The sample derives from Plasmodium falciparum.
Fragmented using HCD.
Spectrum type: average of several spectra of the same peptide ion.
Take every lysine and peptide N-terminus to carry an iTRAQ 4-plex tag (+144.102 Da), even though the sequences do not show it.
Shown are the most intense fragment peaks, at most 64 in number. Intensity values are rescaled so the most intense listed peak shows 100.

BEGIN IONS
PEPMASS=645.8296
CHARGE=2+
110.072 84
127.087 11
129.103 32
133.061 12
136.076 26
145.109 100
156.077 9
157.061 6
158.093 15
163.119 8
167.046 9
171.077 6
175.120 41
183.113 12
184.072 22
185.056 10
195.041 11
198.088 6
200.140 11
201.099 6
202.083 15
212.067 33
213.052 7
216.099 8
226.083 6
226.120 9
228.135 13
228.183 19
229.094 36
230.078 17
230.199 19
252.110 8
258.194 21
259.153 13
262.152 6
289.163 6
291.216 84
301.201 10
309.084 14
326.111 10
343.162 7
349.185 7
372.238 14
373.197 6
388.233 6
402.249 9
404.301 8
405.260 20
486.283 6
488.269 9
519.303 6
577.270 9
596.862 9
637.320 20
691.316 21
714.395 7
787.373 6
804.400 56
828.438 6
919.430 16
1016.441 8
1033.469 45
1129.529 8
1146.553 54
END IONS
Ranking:
1. LNDLNNNSSR (confidence 99%)
Molecular formula: C48[13C]3H87N18[15N]O20 | Calculated mass: 1289.6446 Da | Order taken from the database: none
Assigned peaks: tag ion 145.109, y1-NH3 158.093, y1 175.120, a1 230.199, b1 258.194, y2 262.152, internal-NDL 343.162, y3 349.185, b2 372.238, y5 577.270, parent-NH3(2+) 637.320, y6 691.316, b5 714.395, y7-NH3 787.373, y7 804.400, b6 828.438, y8 919.430, y9-NH3 1016.441, y9 1033.469